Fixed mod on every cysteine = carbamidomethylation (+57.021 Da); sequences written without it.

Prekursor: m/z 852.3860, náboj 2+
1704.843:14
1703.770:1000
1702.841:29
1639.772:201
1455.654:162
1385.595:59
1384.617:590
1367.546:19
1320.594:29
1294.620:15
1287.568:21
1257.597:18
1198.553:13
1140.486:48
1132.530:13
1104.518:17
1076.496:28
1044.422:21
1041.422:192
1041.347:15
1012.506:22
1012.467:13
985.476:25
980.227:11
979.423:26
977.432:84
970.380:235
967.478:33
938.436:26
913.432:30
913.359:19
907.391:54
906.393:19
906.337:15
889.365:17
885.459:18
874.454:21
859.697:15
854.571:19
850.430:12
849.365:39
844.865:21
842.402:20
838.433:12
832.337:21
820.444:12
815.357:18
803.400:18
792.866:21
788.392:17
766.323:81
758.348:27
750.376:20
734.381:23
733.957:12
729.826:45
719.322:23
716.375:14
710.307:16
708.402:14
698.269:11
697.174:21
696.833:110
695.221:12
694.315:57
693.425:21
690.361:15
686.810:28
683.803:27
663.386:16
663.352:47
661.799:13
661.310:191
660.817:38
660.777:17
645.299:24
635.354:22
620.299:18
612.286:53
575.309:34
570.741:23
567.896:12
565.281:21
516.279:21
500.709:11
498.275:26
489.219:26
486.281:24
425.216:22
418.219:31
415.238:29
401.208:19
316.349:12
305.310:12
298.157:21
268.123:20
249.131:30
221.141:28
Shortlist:
- TFAPFVAGM[Oxidation]GHM[Oxidation]SYR (0.99)
Elemental formula: C76H110N20O21S2
Intensity explained: 56%
Bond coverage: 11 of 14
Observed mass: 1702.757 Da
Marked peaks: p = 1703.770 | y12 = 1384.617 | y8 = 970.380 | y9 = 1041.422 | y13 = 1455.654 | y6 = 766.323 | y10 = 1140.486 | b6 = 663.352 | y7-CH4SO = 849.365 | y10-CH4SO = 1076.496 | b13 2+ = 683.803 | b9 = 938.436 | b7 = 734.381 | y10 2+ = 570.741 | y13-H2O 2+ = 719.322 | y3 = 425.216 | a6 = 635.354 | y14-H2O 2+ = 792.866 | y11 = 1287.568 | y8-CH4SO = 906.393 | y7 = 913.359 | b7-H2O = 716.375 | b11 = 1132.530

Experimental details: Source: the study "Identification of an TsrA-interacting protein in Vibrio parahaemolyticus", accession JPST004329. The protease used was trypsin.